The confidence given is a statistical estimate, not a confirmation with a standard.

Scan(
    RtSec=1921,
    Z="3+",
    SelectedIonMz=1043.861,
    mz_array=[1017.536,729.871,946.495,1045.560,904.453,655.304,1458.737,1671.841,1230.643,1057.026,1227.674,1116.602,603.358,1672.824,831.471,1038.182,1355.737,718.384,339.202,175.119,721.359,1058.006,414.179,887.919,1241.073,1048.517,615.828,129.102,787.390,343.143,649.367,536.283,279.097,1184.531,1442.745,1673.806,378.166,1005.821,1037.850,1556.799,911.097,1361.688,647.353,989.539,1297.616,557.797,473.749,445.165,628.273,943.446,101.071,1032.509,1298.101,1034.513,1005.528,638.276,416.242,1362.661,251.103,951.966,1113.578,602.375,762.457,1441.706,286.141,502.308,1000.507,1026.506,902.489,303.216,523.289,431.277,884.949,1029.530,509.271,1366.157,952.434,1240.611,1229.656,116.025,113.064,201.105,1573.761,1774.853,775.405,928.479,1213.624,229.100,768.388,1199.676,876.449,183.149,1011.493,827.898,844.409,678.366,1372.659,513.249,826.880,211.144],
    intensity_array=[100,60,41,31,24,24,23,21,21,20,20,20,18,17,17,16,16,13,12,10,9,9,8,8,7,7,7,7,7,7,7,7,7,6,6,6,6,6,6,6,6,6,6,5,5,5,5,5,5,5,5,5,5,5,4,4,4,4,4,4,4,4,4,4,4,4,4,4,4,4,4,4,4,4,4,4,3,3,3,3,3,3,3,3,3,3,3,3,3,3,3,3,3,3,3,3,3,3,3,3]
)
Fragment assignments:
y1: 175.119
y2: 303.216
y3: 431.277
y4: 502.308
y5: 603.358
y6: 718.384
y7: 831.471
y7++: 416.242
y8: 946.495
y8++: 473.749
y9: 1045.560
y9++: 523.289
y10: 1116.602
y11: 1230.643
y11++: 615.828
y12: 1361.688
y13: 1458.737
y13++: 729.871
y14: 1573.761
y14++: 787.390
y15++: 844.409
y16: 1774.853
y16++: 887.919
y17++: 951.966
y19++: 1057.026
y20++: 1113.578
b2: 279.097
b3: 378.166
b5: 647.353
b6: 775.405
b7: 904.453
b8: 1017.536
b8++: 509.271
b9++: 557.797
b10: 1227.674
b11: 1355.737
b11++: 678.366
b12: 1442.745
b13: 1556.799
b14: 1671.841
b15++: 884.949
y8-H2O: 928.479
y11-NH3: 1213.624
y13-NH3: 1441.706
y13-NH3++: 721.359
y17-NH3++: 943.446
y19-NH3++: 1048.517
b8-NH3: 1000.507
b14-NH3++: 827.898
b15-NH3++: 876.449
b18-NH3++: 1034.513
a2: 251.103
a8: 989.539
a10: 1199.676
p-H2O+++: 1037.850
p-NH3+++: 1038.182
internal LP-CO: 183.149
internal PM-CO: 201.105
internal LP: 211.144
internal PM: 229.100
internal AVD: 286.141
internal PLQ: 339.202
internal PMN: 343.143
internal PMNA: 414.179
internal QSND: 445.165
internal PMNAV: 513.249
internal PMNAVD: 628.273
internal PLQSND: 655.304
imm. Q: 101.071
Match: DYVIRQELPLQSNDPMNAVDLDTAQKR
Match probability: 0.99
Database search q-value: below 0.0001
Protein: Outer membrane protein assembly factor BamA (Amuc_1053, B2UQZ4)
Protein positions: 412-438
Observed mass: 3128.561 Da
Order not shown by the fragments: D1-Y2, I4-R5

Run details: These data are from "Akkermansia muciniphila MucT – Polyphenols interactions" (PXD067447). The sample is from Akkermansia muciniphila ATCC BAA-835. The sample: strain: MucT (ATCC BAA-835); material: cells; medium: basal medium; treatment: vehicle control; time: 21 h. Enzyme: trypsin. MS2 spectra: HCD, acquired on Orbitrap Exploris 480.